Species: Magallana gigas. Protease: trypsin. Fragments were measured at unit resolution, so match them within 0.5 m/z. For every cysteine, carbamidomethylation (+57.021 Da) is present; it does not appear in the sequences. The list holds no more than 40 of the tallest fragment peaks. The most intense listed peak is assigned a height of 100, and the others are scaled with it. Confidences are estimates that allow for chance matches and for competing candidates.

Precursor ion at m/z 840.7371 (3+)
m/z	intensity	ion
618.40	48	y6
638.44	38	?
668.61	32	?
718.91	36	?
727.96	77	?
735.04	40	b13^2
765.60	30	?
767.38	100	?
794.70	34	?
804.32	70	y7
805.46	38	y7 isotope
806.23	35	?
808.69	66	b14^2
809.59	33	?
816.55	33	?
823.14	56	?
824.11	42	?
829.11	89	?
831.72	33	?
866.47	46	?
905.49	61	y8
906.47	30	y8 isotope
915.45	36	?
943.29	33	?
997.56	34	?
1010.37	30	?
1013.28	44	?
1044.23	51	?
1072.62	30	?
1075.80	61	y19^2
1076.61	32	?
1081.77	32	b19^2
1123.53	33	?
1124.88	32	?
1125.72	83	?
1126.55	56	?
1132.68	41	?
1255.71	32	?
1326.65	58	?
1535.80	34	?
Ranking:
1) AWIGLNDRDLEQGFTWSDGSPR: 90%
Mods: none | Molecular formula: C111H162N32O36 | Measured neutral mass: 2519.189 Da | Order taken from the database: A1-I3, G4-G13, S17-G19, S20-R22